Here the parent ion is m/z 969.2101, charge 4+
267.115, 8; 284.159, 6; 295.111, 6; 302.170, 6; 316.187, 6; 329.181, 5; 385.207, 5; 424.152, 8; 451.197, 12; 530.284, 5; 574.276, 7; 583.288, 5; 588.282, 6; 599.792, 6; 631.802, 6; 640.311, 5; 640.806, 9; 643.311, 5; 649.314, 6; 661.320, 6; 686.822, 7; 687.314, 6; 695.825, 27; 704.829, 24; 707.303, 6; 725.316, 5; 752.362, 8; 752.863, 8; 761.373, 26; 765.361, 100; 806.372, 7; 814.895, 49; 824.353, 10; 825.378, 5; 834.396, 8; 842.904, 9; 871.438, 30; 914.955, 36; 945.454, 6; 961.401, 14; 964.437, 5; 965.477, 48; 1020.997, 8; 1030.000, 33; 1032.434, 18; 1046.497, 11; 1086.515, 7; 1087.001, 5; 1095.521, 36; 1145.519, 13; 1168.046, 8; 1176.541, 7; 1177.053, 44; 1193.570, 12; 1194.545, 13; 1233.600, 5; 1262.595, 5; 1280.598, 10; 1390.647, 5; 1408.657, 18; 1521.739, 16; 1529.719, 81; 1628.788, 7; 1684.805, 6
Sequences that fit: {"TLTEEKENTFSQIYMETSLVPSSIIAHNC[+57.0215]VSC[+57.0215]GK": "almost certain, 99%"}
Molecular formula: C165H265N43O58S3; Monoisotopic mass: 3872.8271 Da; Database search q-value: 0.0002; Order not shown by the fragments: T1-T3, K6-N8, P21-I24, H27-V30, S31-K34
Peak assignments: 267.115 -> int(YM-CO) | 284.159 -> int(VPS) | 295.111 -> int(YM) | 302.170 -> int(TSL) | 316.187 -> b3 | 329.181 -> int(SQI) | 385.207 -> int(PSSI) | 424.152 -> int(YME) | 451.197 -> y4 | 574.276 -> b5 | 588.282 -> b10-H2O^2 | 631.802 -> b11-H2O^2 | 640.806 -> b11^2 | 695.825 -> b12-H2O^2 | 704.829 -> b12^2 | 752.362 -> b13-H2O^2 | 752.863 -> b13-NH3^2 | 761.373 -> b13^2 | 765.361 -> y14^2 | 814.895 -> y15^2 | 834.396 -> b14-NH3^2 | 842.904 -> b14^2 | 871.438 -> y16^2 | 914.955 -> y17^2 | 945.454 -> b8 | 961.401 -> y8 | 964.437 -> b16-NH3^2 | 965.477 -> y18^2 | 1020.997 -> y19-H2O^2 | 1030.000 -> y19^2 | 1032.434 -> y9 | 1046.497 -> b9 | 1086.515 -> y20-H2O^2 | 1087.001 -> y20-NH3^2 | 1095.521 -> y20^2 | 1145.519 -> y10 | 1168.046 -> y21-H2O^2 | 1176.541 -> b10-NH3 | 1177.053 -> y21^2 | 1193.570 -> b10 | 1233.600 -> y22^2 | 1262.595 -> b11-H2O | 1280.598 -> b11 | 1390.647 -> b12-H2O | 1408.657 -> b12 | 1521.739 -> b13 | 1529.719 -> y14 | 1628.788 -> y15 | 1684.805 -> b14

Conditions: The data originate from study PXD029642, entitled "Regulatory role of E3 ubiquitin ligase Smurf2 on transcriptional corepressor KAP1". Source species: Homo sapiens. The study asks how the E3 ubiquitin ligase SMURF2 binds, ubiquitinates and regulates the transcriptional corepressor KAP1. FLAG-KAP1 was co-expressed in HEK293T cells with wild-type SMURF2, catalytically inactive SMURF2 (CG) or an empty MYC vector. FLAG-KAP1 complexes were immunoprecipitated and analysed by mass spectrometry to define the KAP1 interactome and its ubiquitination. Sample details: strain: HEK293T; material: cells; genotype: FLAG-KAP1 overexpression. The protease used was trypsin. How were the spectra acquired? On Q Exactive, using HCD.